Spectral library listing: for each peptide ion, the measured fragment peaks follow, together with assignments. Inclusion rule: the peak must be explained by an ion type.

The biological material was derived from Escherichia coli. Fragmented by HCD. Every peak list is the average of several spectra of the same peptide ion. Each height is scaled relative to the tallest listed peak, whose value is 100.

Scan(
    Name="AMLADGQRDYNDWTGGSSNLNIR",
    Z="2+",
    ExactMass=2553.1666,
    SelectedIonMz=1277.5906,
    peaks=[
    (175.120, 12, "y1"),
    (288.204, 2, "y2"),
    (385.223, 2, "y3-NH3"),
    (515.335, 3, "y4"),
    (716.412, 2, "y6"),
    (843.420, 2, "b8"),
    (860.458, 3, "y8"),
    (917.484, 5, "y9"),
    (958.446, 12, "b9"),
    (1026.984, 63, "y18^2+"),
    (1027.486, 100, "y18^2+ iso1"),
    (1204.616, 48, "y11"),
    (1269.097, 28, "precursor-NH3^2+"),
    (1350.584, 41, "b12"),
    (1433.698, 2, "y13"),
    (1536.653, 3, "b13"),
    (1596.744, 10, "y14"),
    (1637.714, 2, "b14"),
    (1711.774, 3, "y15")
]
)
Confidence: 0.99